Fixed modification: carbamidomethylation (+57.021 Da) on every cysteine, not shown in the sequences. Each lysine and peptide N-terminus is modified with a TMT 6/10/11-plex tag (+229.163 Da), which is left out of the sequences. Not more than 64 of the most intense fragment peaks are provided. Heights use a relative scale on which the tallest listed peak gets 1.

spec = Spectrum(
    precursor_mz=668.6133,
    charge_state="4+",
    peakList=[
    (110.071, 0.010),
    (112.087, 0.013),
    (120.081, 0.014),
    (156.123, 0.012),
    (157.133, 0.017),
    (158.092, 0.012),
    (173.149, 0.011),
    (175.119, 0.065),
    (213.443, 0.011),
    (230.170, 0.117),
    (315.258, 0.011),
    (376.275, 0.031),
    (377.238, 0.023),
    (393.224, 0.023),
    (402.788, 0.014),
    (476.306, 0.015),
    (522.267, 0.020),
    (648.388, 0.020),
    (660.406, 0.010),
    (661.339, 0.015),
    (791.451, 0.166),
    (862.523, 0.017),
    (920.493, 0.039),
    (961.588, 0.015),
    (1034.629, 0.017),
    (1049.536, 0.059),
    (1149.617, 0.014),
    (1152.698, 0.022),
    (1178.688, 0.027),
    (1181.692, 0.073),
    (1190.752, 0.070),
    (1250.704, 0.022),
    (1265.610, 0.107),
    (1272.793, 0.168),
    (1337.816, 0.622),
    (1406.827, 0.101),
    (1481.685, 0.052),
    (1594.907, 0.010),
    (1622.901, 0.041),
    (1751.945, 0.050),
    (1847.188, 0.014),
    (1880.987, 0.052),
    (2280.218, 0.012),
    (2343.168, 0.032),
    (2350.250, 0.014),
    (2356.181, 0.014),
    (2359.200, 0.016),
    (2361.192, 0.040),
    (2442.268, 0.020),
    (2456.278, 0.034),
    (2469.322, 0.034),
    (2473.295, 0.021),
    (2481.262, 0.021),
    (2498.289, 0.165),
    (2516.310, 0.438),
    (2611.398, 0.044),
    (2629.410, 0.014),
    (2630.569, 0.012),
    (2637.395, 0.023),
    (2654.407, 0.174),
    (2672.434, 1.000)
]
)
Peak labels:
175.119  y1 +R
393.224  y3 +AF
522.267  y4 +E
920.493  y7 +RLE
1751.945  b13
2350.250  b18
158.092  y1-NH3
110.071  imm. H
112.087  imm. R-NH3
120.081  imm. F
230.170  tag ion
First choice: MLPPAHHQAFVRHRLEEAFR
Confidence: 90%
Next best: none close
Modifications: only the fixed ones
Monoisotopic mass: 2670.4281 Da
Error: -1.5 ppm
Intensity explained: 9%
Backbone bonds with an ion: 5 of 19
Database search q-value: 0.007
Source protein: Isoform 3 of Hyaluronidase-3 (HYAL3, O43820-3)
Protein's organism: Homo sapiens

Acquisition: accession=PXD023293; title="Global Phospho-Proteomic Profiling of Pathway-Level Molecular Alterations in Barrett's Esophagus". The sample material stems from Homo sapiens. Peptides were generated by digestion with trypsin. Acquisition instrument: Q Exactive HF-X. The peak lists were processed by MaxQuant, which moves fragments of known charge to their 1+ m/z.